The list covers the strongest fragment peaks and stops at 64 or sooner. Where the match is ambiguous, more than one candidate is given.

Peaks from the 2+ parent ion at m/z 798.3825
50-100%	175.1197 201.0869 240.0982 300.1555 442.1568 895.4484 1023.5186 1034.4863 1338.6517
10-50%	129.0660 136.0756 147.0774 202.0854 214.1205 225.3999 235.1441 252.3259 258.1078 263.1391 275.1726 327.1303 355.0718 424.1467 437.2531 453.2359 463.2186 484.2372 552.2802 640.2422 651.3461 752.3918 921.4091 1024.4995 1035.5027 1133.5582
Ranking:
1. EQSDIQE(me)TVDVYR 90%
Elemental formula: C67H106N18O27
Share of listed intensity explained: 54%
Bonds covered: 8 of 12
Source protein: Peptide chain release factor 1 (prfA, P45872)
Species: Bacillus subtilis
Neutral mass: 1594.750 Da
Stretches of unproven order: E1-Q2, S3-I5, V11-Y12
What each peak is: [(136.0756, "imm. Y"), (175.1197, "y1"), (235.1441, "int VY-28"), (240.0982, "b2-18"), (258.1078, "b2"), (263.1391, "int VY"), (327.1303, "b3-18"), (437.2531, "y3"), (442.1568, "b4-18"), (552.2802, "y4"), (651.3461, "y5"), (752.3918, "y6"), (895.4484, "y7"), (1023.5186, "y8"), (1338.6517, "y11")]

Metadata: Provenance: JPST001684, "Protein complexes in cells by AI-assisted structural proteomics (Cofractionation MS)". This sample is of Bacillus subtilis subsp. subtilis str. 168 origin. Peptides were produced with trypsin as the protease. The instrument was Q Exactive.